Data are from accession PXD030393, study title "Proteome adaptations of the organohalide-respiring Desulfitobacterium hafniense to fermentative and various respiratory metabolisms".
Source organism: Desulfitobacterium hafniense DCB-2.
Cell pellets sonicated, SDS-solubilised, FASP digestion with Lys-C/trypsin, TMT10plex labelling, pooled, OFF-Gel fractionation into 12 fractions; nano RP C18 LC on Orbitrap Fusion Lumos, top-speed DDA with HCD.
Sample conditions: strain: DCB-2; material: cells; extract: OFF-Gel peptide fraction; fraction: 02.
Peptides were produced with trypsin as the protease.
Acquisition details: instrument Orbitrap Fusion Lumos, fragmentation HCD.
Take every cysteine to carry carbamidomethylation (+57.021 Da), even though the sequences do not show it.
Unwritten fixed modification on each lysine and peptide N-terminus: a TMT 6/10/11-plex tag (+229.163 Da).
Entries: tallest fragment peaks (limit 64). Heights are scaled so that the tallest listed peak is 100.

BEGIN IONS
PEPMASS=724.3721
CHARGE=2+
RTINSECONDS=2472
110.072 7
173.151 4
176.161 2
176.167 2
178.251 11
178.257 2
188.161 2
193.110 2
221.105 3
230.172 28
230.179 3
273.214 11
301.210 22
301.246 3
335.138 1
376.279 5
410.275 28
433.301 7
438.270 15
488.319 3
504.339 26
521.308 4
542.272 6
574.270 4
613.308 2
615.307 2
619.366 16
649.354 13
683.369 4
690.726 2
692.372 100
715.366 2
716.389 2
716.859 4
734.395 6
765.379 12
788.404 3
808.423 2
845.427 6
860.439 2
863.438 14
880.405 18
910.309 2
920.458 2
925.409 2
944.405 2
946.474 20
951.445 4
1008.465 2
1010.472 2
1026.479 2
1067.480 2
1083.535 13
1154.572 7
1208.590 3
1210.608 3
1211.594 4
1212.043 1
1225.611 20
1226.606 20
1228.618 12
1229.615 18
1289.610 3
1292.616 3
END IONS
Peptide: AHM[Oxidation]EDDAGK
Probability correct: 0.99
Chemical formula: C54[13C]8H100N14[15N]2O21S | Mass error: +8.1 ppm | Backbone bonds with an ion: 8 of 8 | Protein match: Aspartyl/glutamyl-tRNA(Asn/Gln) amidotransferase subunit B (gatB, B8FP47) | Protein positions: 125-133 | Organism: Desulfitobacterium hafniense | Order not fixed by the main ion series: none
Marked peaks: y(1) +K 376.279 | y(2) +G 433.301 | y(3) +A 504.339 | y(4) +D 619.366 | y(5) +D 734.395 | y(6) +E 863.438 | y(7) +M[Oxidation] 1010.472 | y(8)^2+ +H 574.270 | b(1) +A 301.210 | b(2) +H 438.270 | b(6) 944.405 | y(5)-H2O 716.389 | y(6)-H2O 845.427 | y(7)-CH4SO 946.474 | y(8)-CH4SO 1083.535 | y(8)-CH4SO^2+ 542.272 | b(3)-CH4SO 521.308 | b(5)-CH4SO 765.379 | b(6)-CH4SO 880.405 | b(7)-CH4SO 951.445 | b(8)-CH4SO 1008.465 | a(1) 273.214 | a(2) 410.275 | precursor-CH4SO^2+ 692.372 | precursor-H2O^2+ 715.366 | Imm-H 110.072 | whole tag 230.172